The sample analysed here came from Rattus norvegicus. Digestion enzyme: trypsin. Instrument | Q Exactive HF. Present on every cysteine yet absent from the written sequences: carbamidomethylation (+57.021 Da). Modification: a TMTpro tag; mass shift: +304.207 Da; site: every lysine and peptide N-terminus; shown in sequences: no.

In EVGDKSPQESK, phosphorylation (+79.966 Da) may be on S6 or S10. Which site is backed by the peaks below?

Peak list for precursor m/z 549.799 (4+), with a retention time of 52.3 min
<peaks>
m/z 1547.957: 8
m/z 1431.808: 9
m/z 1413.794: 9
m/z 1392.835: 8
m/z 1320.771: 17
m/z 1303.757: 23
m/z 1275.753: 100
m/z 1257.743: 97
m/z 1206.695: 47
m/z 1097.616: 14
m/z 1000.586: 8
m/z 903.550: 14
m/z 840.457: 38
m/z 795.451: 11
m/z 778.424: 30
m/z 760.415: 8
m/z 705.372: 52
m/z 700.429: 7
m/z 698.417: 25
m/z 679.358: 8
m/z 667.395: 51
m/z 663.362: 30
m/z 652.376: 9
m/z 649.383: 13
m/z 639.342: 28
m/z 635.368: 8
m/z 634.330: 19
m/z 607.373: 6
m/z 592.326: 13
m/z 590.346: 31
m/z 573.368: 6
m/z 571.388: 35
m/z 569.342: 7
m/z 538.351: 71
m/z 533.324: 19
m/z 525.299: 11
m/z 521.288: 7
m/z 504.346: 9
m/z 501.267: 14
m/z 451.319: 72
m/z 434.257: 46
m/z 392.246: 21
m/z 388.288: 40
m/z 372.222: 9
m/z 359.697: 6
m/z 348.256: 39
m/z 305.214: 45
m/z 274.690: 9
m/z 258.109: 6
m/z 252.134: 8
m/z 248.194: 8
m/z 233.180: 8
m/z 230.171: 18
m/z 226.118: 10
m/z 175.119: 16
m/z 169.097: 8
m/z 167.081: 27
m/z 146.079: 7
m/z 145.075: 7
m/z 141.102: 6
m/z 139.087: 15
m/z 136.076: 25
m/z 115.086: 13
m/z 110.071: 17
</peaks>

The position is S6, as in EVGDKS(+79.97)PQESK. Agreement with y2 at 538.351, y3 at 667.395 and y4 at 795.451 is found for S6 but not for S10.

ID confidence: 0.99
Fragment assignments:
tag ion 305.214
b1 434.257
y1 451.319
parent-H3PO4 4+ 525.299
b2 533.324
y2 538.351
b5 2+ 569.342
b3 590.346
y3-H2O 649.383
b7-H3PO4 2+ 652.376
y3 667.395
b4 705.372
y4-NH3 778.424
y4 795.451
b6-H3PO4 1206.695
b7-H3PO4 1303.757
b8-H3PO4 1431.808